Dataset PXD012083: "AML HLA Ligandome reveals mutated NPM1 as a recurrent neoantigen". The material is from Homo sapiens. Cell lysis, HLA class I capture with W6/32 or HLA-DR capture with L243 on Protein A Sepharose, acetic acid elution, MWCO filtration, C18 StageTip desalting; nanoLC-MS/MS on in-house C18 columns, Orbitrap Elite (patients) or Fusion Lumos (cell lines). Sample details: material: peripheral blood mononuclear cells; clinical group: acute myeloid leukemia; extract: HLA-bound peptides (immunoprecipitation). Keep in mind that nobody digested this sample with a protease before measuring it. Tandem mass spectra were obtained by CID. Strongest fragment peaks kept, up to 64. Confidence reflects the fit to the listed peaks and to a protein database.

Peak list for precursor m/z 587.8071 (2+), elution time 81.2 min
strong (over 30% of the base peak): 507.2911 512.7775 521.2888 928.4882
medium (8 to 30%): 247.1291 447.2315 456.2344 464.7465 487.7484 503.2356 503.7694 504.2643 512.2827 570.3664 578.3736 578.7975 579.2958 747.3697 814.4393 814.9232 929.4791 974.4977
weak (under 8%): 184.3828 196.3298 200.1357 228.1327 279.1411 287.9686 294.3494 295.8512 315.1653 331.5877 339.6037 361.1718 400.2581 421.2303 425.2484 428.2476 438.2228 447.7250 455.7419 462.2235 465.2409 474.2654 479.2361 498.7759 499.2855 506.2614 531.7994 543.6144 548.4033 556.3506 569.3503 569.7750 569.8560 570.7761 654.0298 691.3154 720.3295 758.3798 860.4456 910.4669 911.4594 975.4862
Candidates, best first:
#1 SLNLRETNLD (99%)
Elemental formula: C48H83N15O19; Precursor mass error: +0.6 ppm; Explained intensity: 62%; Cleavages seen: 7 of 9; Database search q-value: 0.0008; Source protein: Vimentin (VIM, P08670); Protein positions: 420-429
Annotation: 228.13 = int(LN) | 247.13 = y2 | 315.17 = b3 | 361.17 = y3 | 400.26 = a4 | 428.25 = b4 | 455.74 = b8-H2O²⁺ | 456.23 = b8-NH3²⁺ | 462.22 = y4 | 464.75 = b8²⁺ | 479.24 = y8-NH3²⁺ | 487.75 = y8²⁺ | 512.28 = b9-H2O²⁺ | 512.78 = b9-NH3²⁺ | 521.29 = b9²⁺ | 578.80 = prec-H2O²⁺ | 579.30 = prec-NH3²⁺ | 747.37 = y6 | 814.44 = b7 | 860.45 = y7 | 910.47 = b8-H2O | 911.46 = b8-NH3 | 928.49 = b8 | 974.50 = y8